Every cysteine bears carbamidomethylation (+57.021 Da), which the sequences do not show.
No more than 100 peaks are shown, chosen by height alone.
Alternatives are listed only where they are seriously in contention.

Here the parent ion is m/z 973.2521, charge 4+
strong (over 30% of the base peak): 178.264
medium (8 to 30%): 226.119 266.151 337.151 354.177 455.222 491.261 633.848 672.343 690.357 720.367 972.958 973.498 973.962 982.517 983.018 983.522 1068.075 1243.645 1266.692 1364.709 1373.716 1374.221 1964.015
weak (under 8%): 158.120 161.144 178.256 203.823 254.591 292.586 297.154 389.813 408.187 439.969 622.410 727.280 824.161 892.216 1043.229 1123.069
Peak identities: [(1266.692, "y10+"), (633.848, "y10++"), (1964.015, "y17+"), (982.517, "y17++"), (1373.716, "y25++"), (226.119, "b2+"), (354.177, "b3+"), (690.357, "b7+"), (1364.709, "y25-H2O++"), (337.151, "b3-NH3+"), (408.187, "b4-NH3+"), (672.343, "b7-H2O+"), (266.151, "int APP"), (297.154, "int PQA"), (455.222, "int PQQT"), (491.261, "int PQAPP"), (983.018, "y17++ M+1"), (983.522, "y17++ M+2"), (1374.221, "y25++ M+1")]
Suggested sequence: QPQAPPAPQQTPSTQAQGLPTQAQATPQHQQQLFLK (weak, 60%)

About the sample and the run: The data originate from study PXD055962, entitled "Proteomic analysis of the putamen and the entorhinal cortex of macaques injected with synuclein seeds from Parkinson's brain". Sample details: organism: Papio (baboon). The sample was digested using trypsin. The peptide ions were fragmented by HCD; the mass spectrometer was Orbitrap Fusion Lumos.